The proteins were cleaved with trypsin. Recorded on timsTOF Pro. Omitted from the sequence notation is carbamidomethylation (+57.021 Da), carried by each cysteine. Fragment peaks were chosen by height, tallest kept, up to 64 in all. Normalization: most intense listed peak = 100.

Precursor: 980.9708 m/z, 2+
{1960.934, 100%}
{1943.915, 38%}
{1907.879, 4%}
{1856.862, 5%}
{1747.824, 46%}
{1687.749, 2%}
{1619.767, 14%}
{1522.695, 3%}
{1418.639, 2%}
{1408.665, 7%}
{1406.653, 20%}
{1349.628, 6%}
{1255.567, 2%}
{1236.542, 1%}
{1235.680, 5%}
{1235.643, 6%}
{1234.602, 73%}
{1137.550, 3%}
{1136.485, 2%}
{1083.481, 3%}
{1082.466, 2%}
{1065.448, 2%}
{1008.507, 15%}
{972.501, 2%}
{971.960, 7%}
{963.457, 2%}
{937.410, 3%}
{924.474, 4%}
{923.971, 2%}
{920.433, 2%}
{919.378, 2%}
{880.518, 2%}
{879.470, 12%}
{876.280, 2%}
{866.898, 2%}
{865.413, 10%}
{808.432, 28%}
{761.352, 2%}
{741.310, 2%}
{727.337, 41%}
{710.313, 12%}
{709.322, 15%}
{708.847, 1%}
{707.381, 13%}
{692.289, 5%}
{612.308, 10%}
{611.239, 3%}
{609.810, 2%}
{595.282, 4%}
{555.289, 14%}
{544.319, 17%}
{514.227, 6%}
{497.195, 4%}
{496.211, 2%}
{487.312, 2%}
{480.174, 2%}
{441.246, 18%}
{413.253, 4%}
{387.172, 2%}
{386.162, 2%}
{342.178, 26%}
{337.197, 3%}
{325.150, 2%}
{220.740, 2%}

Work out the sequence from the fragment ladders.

The neutral mass of the precursor (m/z 980.9708, 2+) is 1959.927 Da.

y series, C-terminal end first, starting from the mass of water plus a proton (19.018):
y(n) 544.319: +525.301 = an unread stretch
y(n) 707.381: +163.062 = Y
y(n) 808.432: +101.051 = T
y(n) 879.470: +71.038 = A
y(n) 1008.507: +129.037 = E
y(n) 1137.550: +129.043 = E
y(n) 1234.602: +97.052 = P
y(n) 1349.628: +115.026 = D
y(n) 1406.653: +57.025 = G
y(n) 1619.767: +213.114 = a gap that could be G + R, or N + V
y(n) 1747.824: +128.057 = Q
From the last y ion up to MH+: 213.11 = a gap that could be G + R, or N + V

b series, N-terminal residue first, counted from a proton (1.007):
b(n) 342.178: +341.171 = an unread stretch
b(n) 441.246: +99.068 = V
b(n) 555.289: +114.043 = N
b(n) 612.308: +57.019 = G
b(n) 727.337: +115.029 = D
b(n) 1082.466: +355.129 = an unread stretch
b(n) 1687.749: +605.283 = an unread stretch
From the final b ion to the whole peptide (MH+ minus water): 255.17 = a gap that could be R + V

The complement of y 544.319 lies 270.13 from b 1687.749: a gap that could be N + R

These singly charged ions give only part of the sequence: <213.11>QVNGDPEEATY<270.13><255.17>.

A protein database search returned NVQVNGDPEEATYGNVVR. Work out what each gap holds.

NV accounts for the 213.11 gap (calc. 213.111).
GNV accounts for the 270.13 gap (calc. 270.133).
VR accounts for the 255.17 gap (calc. 255.170).
Total: 1959.929 Da calculated, 1959.927 Da from the precursor.

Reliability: very high, 99%
Ion assignments: 325.15 is b3-NH3, 342.18 is b3, 413.25 is a4, 441.25 is b4, 544.32 is y5, 555.29 is b5, 595.28 is b6-NH3, 612.31 is b6, 707.38 is y6, 709.32 is b7-H2O, 710.31 is b7-NH3, 727.34 is b7, 808.43 is y7, 865.41 is y16-H2O^2, 879.47 is y8, 971.96 is p-H2O^2, 1008.51 is y9, 1065.45 is b10-NH3, 1082.47 is b10, 1136.49 is b11-NH3, 1137.55 is y10, 1234.60 is y11, 1236.54 is b12-H2O, 1349.63 is y12, 1406.65 is y13, 1619.77 is y15, 1687.75 is b16, 1747.82 is y16, 1960.93 is p